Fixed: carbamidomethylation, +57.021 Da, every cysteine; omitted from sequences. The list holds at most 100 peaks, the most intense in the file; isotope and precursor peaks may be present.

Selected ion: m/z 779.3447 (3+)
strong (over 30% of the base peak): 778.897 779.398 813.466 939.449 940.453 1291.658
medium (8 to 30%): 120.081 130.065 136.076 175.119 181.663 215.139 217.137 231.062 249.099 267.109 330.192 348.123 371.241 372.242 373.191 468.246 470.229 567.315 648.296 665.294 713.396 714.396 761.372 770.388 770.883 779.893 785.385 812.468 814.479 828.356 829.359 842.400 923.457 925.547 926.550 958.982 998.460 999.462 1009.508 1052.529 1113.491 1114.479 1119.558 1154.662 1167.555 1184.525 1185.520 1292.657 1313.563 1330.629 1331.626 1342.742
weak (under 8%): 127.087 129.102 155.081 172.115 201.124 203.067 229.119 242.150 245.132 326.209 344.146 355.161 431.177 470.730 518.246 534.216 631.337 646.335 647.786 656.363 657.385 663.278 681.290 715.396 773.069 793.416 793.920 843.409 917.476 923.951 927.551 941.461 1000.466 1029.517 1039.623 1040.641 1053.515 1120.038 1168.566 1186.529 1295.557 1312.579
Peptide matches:
1. DDLSESMEVYDIPGACEHLR (0.99)
Modified residues: only the fixed ones
Molecular formula: C97H150N26O37S2
Monoisotopic mass: 2335.0097 Da
Explained intensity: 24%
Bond coverage: 10 of 19
Protein: Isoleucine--tRNA ligase (ileS, P9WFV3)
Residues: 713-732
Order not fixed by the main ion series: E5-V9, A15-L19
Annotated peaks: y8 939.449, y8 isotope 940.453, y8++ 470.229, y11 isotope 1331.626, y11 1330.629, y1 175.119, y9 1052.529, y10 1167.555, imm(Y) 136.076, int ESM 348.123, b2 231.062, y7 842.400, y6 785.385, y7 isotope 843.409, y10 isotope 1168.566, y9-NH3++ 518.246, b3 344.146, y8 2nd isotope 941.461, y8++ isotope 470.730, a2 203.067, b4 431.177
Probable second peptide in the scan: LTSTDLIVGGLDPVR/2 at m/z 778.44, with b2 215.139, y3 371.241, y7 713.396, y8 812.468, y9 925.547

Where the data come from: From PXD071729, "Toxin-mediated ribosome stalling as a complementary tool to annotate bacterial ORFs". The sample derives from Mycobacterium tuberculosis H37Rv. The sample was digested using trypsin. Data acquired on Orbitrap Eclipse.